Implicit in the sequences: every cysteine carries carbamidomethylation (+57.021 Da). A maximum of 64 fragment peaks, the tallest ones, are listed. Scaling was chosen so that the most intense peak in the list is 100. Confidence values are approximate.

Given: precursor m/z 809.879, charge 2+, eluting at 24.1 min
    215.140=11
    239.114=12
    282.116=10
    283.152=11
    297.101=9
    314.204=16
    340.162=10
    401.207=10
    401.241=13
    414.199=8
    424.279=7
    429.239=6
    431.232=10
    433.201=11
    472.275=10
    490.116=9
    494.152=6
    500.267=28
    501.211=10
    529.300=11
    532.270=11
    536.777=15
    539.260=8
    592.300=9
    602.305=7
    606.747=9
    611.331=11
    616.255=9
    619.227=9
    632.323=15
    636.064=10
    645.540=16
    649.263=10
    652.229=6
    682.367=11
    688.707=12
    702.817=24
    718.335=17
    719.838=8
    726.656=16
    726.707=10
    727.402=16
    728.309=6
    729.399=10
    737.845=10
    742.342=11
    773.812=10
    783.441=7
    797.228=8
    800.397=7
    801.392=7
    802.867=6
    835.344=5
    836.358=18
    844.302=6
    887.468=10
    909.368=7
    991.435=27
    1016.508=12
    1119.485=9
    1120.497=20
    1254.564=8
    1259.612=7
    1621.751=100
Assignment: LTDVAQVGQ(deam)GSEEER
Confidence: 90%
Could also be: n/a
Modifications: deamidation on Q9; Calculated mass: 1617.7482 Da; Explained intensity: 20%; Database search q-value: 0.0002; Protein: Cation/multidrug efflux pump AcrB (acrB, A0A0H3CCS3); Measured neutral mass: 1617.743 Da; Order taken from the database: L1-T2, D3-V4, Q9-E12, E13-R15
Fragment matches:
    215.140=11 = b2
    239.114=12 = none
    282.116=10 = none
    283.152=11 = none
    297.101=9 = none
    314.204=16 = none
    340.162=10 = none
    401.207=10 = none
    401.241=13 = a4
    414.199=8 = none
    424.279=7 = none
    429.239=6 = b4
    431.232=10 = none
    433.201=11 = y3
    472.275=10 = a5
    490.116=9 = none
    494.152=6 = none
    500.267=28 = b5
    501.211=10 = none
    529.300=11 = none
    532.270=11 = none
    536.777=15 = none
    539.260=8 = none
    592.300=9 = none
    602.305=7 = none
    606.747=9 = none
    611.331=11 = none
    616.255=9 = none
    619.227=9 = none
    632.323=15 = none
    636.064=10 = none
    645.540=16 = none
    649.263=10 = none
    652.229=6 = none
    682.367=11 = none
    688.707=12 = none
    702.817=24 = y13++
    718.335=17 = none
    719.838=8 = none
    726.656=16 = none
    726.707=10 = none
    727.402=16 = b7
    728.309=6 = none
    729.399=10 = none
    737.845=10 = none
    742.342=11 = none
    773.812=10 = none
    783.441=7 = none
    797.228=8 = none
    800.397=7 = none
    801.392=7 = none
    802.867=6 = none
    835.344=5 = y7
    836.358=18 = none
    844.302=6 = none
    887.468=10 = none
    909.368=7 = none
    991.435=27 = y9
    1016.508=12 = none
    1119.485=9 = y10
    1120.497=20 = none
    1254.564=8 = none
    1259.612=7 = none
    1621.751=100 = none

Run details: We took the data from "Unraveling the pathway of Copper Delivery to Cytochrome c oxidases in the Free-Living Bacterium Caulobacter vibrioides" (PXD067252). The material is from Caulobacter vibrioides NA1000. Experimental condition: strain: NA1000; material: whole cells. Cleavage enzyme: trypsin. Acquisition was done on timsTOF Pro.